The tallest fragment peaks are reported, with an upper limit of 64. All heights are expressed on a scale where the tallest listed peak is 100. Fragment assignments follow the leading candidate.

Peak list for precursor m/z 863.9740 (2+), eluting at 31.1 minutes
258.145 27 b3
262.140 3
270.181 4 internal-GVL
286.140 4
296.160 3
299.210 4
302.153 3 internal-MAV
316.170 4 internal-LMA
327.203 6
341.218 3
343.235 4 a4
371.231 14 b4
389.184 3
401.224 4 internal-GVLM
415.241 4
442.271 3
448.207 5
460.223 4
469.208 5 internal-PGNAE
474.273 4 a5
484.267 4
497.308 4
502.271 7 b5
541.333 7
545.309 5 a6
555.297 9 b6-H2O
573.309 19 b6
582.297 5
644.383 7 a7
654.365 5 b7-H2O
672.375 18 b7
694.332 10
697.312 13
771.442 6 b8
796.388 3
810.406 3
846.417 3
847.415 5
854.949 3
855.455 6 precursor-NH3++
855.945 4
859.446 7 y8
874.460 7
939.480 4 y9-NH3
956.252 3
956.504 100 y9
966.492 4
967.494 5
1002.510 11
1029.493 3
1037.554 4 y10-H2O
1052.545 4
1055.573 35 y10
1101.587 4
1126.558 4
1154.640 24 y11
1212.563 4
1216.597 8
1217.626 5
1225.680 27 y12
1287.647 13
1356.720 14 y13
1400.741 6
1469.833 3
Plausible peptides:
  TGVLMAVVPGNAELDLK (prob. 0.90)
Elemental formula: C76H131N19O24S
Share of listed intensity explained: 65%
Cleavages seen: 7 of 16
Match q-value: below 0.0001
Precursor neutral mass: 1725.933 Da

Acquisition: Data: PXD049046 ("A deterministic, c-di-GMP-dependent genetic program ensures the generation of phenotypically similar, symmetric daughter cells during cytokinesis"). Organism: Myxococcus xanthus. Sample details: material: cells; treatment: biotin 100 µM and cephalexin 35 µg/ml; time: 4 h; medium: 1% CTT liquid medium; extract: streptavidin enrichment of biotinylated proteins, on-bead tryptic digest. Proteins were digested with trypsin. Spectra were acquired by HCD fragmentation; the instrument was Orbitrap Exploris 480.